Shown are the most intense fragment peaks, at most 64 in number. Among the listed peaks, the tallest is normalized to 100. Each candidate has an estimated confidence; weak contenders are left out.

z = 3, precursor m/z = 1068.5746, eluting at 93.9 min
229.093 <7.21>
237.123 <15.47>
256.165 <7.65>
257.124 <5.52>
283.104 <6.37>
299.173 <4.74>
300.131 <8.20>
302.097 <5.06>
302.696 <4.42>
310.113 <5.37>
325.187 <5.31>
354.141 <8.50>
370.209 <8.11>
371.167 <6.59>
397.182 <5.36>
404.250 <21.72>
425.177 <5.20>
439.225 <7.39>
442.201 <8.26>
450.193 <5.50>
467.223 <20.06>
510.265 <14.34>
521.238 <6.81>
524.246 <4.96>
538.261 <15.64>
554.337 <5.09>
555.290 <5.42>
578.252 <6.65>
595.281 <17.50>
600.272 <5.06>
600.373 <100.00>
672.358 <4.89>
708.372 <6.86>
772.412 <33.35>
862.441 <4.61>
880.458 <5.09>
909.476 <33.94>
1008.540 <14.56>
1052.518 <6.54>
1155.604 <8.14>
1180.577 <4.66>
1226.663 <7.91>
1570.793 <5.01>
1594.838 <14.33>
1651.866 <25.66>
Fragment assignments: y4 at 404.25; y6 at 600.37; y8 at 772.41; y9 at 909.48; y10 at 1008.54; y11 at 1155.60; y12 at 1226.66; y16 at 1594.84; y17 at 1651.87; b3 at 256.17; b4 at 370.21; b6 at 555.29; b5-NH3 at 467.22; b6-NH3 at 538.26; b7-NH3 at 595.28; b8-NH3 at 708.37; b10-NH3 at 880.46; int(NN) at 229.09; int(AAN) at 257.12; int(ANN) at 300.13; int(DEG) at 302.10; int(HGD) at 310.11; int(AANN) at 371.17
Potential peptides: {"IAANNAGITALDEGLKGPSAIAFVHGDPVSVAK": 0.90}
Elemental formula: C142H231N39O45
Matched intensity: 73%
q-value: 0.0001
Order not shown by the fragments: I1-A3, N5-A6, G7-K16, P18-I21, G26-D27, P28-V29, S30-K33

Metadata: Derived from Microbacterium sp. LEw-1055. Sample details: strain: Viu22. Enzyme used for proteolysis: trypsin. Acquired on Q Exactive HF.